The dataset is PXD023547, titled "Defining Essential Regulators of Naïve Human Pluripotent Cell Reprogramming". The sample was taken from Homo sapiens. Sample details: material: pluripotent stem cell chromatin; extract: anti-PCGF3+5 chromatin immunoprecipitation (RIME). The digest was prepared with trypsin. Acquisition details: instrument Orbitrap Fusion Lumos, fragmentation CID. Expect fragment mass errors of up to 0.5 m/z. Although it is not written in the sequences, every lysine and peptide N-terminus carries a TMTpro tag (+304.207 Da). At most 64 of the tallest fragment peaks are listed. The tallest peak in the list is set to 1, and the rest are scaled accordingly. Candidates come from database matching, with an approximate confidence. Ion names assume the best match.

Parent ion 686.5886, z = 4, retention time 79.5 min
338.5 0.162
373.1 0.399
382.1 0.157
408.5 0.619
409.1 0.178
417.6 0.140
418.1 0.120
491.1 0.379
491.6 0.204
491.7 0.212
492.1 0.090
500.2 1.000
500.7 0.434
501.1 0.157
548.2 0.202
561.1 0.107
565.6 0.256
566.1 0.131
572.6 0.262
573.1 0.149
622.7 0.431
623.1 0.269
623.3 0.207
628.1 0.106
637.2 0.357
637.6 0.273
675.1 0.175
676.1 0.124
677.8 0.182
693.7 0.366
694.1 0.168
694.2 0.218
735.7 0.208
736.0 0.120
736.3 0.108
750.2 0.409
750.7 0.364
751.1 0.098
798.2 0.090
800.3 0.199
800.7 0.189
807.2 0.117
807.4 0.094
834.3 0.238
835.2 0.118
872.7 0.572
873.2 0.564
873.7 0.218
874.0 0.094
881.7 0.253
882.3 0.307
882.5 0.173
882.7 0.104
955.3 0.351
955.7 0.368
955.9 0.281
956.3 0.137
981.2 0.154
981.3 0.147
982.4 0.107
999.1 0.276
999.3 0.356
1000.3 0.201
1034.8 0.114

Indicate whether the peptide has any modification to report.
None to report.

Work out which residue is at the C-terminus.
R (arginine).

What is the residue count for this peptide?
Length: 20 residues.

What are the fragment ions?
561.1: y4
675.1: y5
999.3: y8
500.2: y8++
622.7: y10++
735.7: y12++
800.3: y13++
882.3: y14++
955.7: y15++
548.2: b2
834.3: b5
981.3: b6
750.2: b10++
807.2: b11++
872.7: b12++
1034.8: b15++ or y17++
835.2: b5 iso1
982.4: b6 iso1
1000.3: y8 iso1

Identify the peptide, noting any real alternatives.
1) DQQSAFYEILNMPNLNEEQR (99%)

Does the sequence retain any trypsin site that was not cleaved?
Missed cleavages: none.